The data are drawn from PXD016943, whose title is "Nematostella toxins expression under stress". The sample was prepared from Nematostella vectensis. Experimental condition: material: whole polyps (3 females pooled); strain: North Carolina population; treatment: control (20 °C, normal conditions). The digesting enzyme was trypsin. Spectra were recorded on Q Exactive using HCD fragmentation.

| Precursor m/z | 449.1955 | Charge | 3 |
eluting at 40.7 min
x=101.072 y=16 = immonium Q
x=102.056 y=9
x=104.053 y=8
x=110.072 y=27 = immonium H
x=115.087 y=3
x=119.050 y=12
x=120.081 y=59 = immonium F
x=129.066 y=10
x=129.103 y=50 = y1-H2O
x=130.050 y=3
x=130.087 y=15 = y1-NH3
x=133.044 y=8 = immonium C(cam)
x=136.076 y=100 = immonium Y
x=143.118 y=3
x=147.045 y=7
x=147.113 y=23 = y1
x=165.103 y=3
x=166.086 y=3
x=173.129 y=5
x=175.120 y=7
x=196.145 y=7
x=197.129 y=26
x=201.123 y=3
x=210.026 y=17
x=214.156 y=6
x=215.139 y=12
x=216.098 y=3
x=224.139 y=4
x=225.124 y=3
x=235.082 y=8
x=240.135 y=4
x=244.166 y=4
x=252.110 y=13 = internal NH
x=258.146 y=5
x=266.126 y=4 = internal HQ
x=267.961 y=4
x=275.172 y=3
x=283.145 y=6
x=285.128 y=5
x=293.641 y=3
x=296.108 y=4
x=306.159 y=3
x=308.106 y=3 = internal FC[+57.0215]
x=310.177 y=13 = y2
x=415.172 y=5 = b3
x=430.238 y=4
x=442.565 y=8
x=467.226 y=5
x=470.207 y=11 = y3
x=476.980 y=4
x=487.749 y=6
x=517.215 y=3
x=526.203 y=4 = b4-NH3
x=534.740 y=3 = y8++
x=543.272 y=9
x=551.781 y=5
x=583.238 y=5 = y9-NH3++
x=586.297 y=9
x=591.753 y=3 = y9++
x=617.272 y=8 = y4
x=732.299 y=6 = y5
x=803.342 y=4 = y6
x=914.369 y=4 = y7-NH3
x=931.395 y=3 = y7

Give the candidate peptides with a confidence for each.
1. YNHQADFC[+57.0215]YK	99%

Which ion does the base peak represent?
You are looking at immonium Y at m/z 136.076, which corresponds to the immonium ion of tyrosine.

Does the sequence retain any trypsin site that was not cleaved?
Missed sites: 0.

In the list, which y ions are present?
y1, y2, y3, y4, y5, y6, y7, y8 and y9.

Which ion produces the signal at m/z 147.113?
Peak m/z 147.113 -> y1: the last residue (K), charge 1+.